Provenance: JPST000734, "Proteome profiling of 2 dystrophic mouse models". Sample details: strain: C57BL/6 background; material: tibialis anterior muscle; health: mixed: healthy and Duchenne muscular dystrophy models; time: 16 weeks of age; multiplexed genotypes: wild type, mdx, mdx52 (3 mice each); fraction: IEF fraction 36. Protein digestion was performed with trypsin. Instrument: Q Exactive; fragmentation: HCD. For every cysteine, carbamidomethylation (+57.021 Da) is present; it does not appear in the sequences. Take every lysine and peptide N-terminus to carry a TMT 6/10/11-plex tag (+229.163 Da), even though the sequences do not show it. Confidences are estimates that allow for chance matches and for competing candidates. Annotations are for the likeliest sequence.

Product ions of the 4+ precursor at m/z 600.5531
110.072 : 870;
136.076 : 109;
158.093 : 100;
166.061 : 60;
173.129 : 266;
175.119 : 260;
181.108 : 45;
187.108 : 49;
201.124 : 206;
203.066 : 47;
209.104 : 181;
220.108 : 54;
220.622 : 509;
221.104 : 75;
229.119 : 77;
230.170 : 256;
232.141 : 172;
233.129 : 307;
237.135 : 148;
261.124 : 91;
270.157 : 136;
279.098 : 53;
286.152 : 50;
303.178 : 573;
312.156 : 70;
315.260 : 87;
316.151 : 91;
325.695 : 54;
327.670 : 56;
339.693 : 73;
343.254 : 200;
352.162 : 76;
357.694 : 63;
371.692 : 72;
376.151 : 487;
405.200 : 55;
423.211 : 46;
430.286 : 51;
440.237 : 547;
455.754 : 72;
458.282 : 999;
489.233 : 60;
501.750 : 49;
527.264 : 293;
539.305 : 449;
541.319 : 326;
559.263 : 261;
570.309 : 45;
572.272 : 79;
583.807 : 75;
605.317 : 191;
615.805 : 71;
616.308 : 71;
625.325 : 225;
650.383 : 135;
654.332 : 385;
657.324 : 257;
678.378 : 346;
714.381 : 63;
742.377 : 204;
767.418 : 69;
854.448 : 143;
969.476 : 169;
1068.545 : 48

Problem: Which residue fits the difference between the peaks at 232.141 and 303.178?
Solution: Spacing 71.037 -> alanine (A), residue mass 71.037.

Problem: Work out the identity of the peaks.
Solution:
458.282	b2
110.072	immonium H
303.178	y3
440.237	y4
220.622	y4²⁺
376.151	internal PYD
539.305	y5
654.332	y6
678.378	b4-CH4SO
541.319	b3-CH4SO
233.129	internal PY-CO
173.129	internal TV-CO
559.263	b7²⁺
175.119	y1
657.324	b9-H2O²⁺
230.170	whole tag
201.124	internal TV
742.377	b4
343.254	b1
605.317	b3
209.104	internal HA
232.141	y2
969.476	y9
237.135	internal VH
854.448	y8
270.157	y5²⁺
136.076	immonium Y
158.093	y1-NH3
261.124	internal PY
316.151	internal TVD
315.260	a1
229.119	internal DL
352.162	internal DVH
371.692	b4²⁺
616.308	b8²⁺+i
615.805	b8²⁺
767.418	y7
714.381	a4
489.233	internal PYDL
327.670	y6²⁺
279.098	internal YD
430.286	a2
286.152	y3-NH3
501.750	b6²⁺
1068.545	y10
203.066	internal DS
423.211	y4-NH3
181.108	internal HA-CO

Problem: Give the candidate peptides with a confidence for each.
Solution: {"LN(deam)M(ox)HPYDLTVDSLDVHAGR": "near certain"}

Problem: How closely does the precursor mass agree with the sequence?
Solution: Error +1.8 ppm vs. calculated m/z 600.5520.